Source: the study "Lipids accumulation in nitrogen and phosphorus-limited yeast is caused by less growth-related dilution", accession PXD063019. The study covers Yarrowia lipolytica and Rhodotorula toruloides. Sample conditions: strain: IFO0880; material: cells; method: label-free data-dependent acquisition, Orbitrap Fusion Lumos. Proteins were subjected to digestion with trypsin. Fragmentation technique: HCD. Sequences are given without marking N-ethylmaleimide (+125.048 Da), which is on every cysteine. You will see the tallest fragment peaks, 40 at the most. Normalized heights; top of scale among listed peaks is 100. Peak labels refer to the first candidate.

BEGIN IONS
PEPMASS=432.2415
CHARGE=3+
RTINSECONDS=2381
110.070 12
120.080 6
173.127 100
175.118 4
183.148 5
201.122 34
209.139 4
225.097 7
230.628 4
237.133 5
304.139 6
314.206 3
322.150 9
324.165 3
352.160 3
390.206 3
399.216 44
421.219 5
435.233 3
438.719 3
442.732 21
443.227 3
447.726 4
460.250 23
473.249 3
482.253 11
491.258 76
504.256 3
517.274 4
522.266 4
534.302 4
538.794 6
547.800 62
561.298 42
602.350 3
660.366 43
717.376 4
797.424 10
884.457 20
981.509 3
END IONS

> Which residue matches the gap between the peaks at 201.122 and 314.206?
The gap is 113.084, which matches leucine or isoleucine (L/I), residue mass 113.084.

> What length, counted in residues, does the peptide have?
12 residues long.

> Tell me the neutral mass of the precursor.
1293.703 Da, from (m/z − 1.00728) × 3.

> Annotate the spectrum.
  173.127 a_2
  491.258 y_9^2
  547.800 y_10^2
  399.216 y_7^2
  660.366 y_6
  561.298 y_5
  201.122 b_2
  460.250 y_4
  442.732 y_8^2
  884.457 y_8
  110.070 imm(H)
  482.253 y_9-H2O^2
  797.424 y_7
  322.150 int(PSH)
  225.097 int(SH)
  538.794 y_10-H2O^2
  304.139 int(PSH-H2O)
  421.219 int(PSHV)
  237.133 int(HV)
  522.266 int(PSHVT)
  209.139 int(HV-CO)
  175.118 y_1
  230.628 y_4^2
  981.509 y_9
  435.233 int(LPSH)
  314.206 b_3
  324.165 int(SHV)
  390.206 y_7-H2O^2
  443.227 y_4-NH3

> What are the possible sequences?
SLLPSHVTPSTR
Conf.: secure
Alternatives: none in contention

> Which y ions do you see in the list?
y1, y4, y5, y6, y7, y8, y9 and y10.

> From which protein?
Squalene monooxygenase (Rt10032_c24g6715, A0A511KQP0, Rhodotorula toruloides), residues 211 to 222; number of other genes with the same peptide: 2.